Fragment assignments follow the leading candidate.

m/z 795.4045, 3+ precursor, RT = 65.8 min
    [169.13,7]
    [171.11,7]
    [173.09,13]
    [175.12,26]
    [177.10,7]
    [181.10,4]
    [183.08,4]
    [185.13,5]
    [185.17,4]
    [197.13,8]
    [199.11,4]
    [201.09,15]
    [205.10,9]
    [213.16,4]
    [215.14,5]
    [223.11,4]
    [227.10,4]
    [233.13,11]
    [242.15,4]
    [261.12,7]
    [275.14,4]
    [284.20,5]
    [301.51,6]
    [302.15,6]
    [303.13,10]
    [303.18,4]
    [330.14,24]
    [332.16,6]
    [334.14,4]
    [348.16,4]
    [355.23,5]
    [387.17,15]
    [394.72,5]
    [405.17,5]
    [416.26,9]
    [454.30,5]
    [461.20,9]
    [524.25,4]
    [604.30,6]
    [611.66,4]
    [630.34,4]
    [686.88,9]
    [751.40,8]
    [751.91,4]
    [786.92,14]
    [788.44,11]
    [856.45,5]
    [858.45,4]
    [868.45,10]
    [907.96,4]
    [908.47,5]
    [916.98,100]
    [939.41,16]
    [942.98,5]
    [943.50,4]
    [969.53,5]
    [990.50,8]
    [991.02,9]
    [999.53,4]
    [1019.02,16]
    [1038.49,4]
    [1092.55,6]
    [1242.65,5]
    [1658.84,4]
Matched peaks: 175.12 y(1)+, 416.26 y(4)+, 788.44 y(7)+, 394.72 y(7)++, 630.34 y(12)++, 686.88 y(13)++, 751.40 y(14)++, 786.92 y(15)++, 868.45 y(16)++, 916.98 y(17)++, 990.50 y(18)++, 1019.02 y(19)++, 1092.55 y(20)++, 201.09 b(2)+, 348.16 b(3)+, 405.17 b(4)+, 999.53 y(9)-NH3+, 1242.65 y(12)-NH3+, 907.96 y(17)-H2O++, 908.47 y(17)-NH3++, 183.08 b(2)-H2O+, 330.14 b(3)-H2O+, 387.17 b(4)-H2O+, 173.09 a(2)+, 171.11 internal-AV, 177.10 internal-FG-CO, 185.13 internal-IA, 197.13 internal-TL-H2O, 205.10 internal-FG, 215.14 internal-TL, 233.13 internal-PY-CO, 242.15 internal-AAV, 261.12 internal-PY, 302.15 internal-GFP, 332.16 internal-PYA, 461.20 internal-PYAE
ID: EAFGFPYAEIAATLDRSEAAVR, near certain
Mods: none | Precursor mass error: +4.5 ppm | Source protein: RNA polymerase sigma-70 factor (OGH68_04890, A0ABY6I1N3) | Residues: 132-153 | Neutral mass: 2383.192 Da | Order not shown by the fragments: E1-A2, A11-D15, R16-E18, A19-V21

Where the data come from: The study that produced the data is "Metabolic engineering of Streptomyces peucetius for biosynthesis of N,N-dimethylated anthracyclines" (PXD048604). Species of origin: Streptomyces peucetius subsp. caesius. The protease here was trypsin. MS/MS on Q Exactive HF, fragmentation by HCD.